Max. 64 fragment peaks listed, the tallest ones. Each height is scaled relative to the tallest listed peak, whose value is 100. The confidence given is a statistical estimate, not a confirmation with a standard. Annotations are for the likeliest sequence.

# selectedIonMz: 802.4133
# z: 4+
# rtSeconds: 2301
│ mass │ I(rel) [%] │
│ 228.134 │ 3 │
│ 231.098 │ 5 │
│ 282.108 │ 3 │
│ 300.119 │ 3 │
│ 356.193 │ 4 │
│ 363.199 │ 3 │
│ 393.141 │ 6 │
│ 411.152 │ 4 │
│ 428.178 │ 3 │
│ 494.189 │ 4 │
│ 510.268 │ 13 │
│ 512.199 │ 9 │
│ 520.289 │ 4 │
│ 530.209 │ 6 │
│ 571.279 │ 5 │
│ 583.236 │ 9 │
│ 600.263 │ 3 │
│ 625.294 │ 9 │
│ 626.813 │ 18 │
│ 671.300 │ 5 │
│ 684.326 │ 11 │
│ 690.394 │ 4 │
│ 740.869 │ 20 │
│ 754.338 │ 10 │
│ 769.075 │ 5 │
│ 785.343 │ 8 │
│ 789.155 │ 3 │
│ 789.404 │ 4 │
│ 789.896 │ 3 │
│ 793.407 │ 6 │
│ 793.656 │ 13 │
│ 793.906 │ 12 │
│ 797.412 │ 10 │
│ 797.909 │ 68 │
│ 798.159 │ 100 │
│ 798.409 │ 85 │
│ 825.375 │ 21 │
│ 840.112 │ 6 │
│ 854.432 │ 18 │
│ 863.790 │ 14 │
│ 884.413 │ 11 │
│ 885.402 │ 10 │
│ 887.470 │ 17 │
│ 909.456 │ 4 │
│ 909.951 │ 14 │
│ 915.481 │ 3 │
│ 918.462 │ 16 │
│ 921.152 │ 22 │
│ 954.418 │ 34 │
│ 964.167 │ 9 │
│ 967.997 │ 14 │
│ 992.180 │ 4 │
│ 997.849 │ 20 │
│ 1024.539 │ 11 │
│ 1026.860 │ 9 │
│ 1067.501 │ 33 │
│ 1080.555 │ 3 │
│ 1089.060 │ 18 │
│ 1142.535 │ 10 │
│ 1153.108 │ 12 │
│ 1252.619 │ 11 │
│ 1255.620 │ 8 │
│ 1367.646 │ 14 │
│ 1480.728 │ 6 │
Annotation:
363.199 y3 +TSR
510.268 y4 +F
625.294 y5 +D
754.338 y6 +E
825.375 y7 +A
954.418 y8 +E
1067.501 y9 +I
1252.619 y11 +GK
626.813 y11^2
1367.646 y12 +D
684.326 y12^2
1480.728 y13 +L
740.869 y13^2
797.412 y14^2 +L
854.432 y15^2 +N
918.462 y16^2 +Q
967.997 y17^2 +V
1024.539 y18^2 +L
1089.060 y19^2 +E
1153.108 y20^2 +K
769.075 y20^3
840.112 y22^3 +NV
863.790 y23^3 +A
887.470 y24^3 +A
921.152 y25^3 +T
964.167 y26^3 +E
997.849 y27^3 +T
1026.860 y28^3 +S
909.456 y16-H2O^2
909.951 y16-NH3^2
1080.555 y19-NH3^2
300.119 b3-NH3
428.178 b4-H2O
530.209 b5-NH3
600.263 b6-H2O
671.300 b7-H2O
785.343 b8-H2O
884.413 b9-H2O
885.402 b9-NH3
1142.535 b11-NH3
571.279 b11-H2O^2
1255.620 b12-NH3
798.409 b15-H2O^2
797.909 precursor-H2O^4
798.159 precursor-NH3^4
228.134 int(VQ)
231.098 int(TE)
356.193 int(QNL)
Top hit: QSTETAANVKELVQNLLDGKIEAEDFTSR
Certainty: very strong, 99%
Theoretical neutral mass: 3205.6103 Da; Error: +4.3 ppm; Intensity explained: 89%; Measured neutral mass: 3205.624 Da; Order taken from the database: N8-V9, G19-K20, T27-R29

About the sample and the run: The sample was prepared from Homo sapiens. Digestion enzyme: trypsin. The fragments were produced by HCD.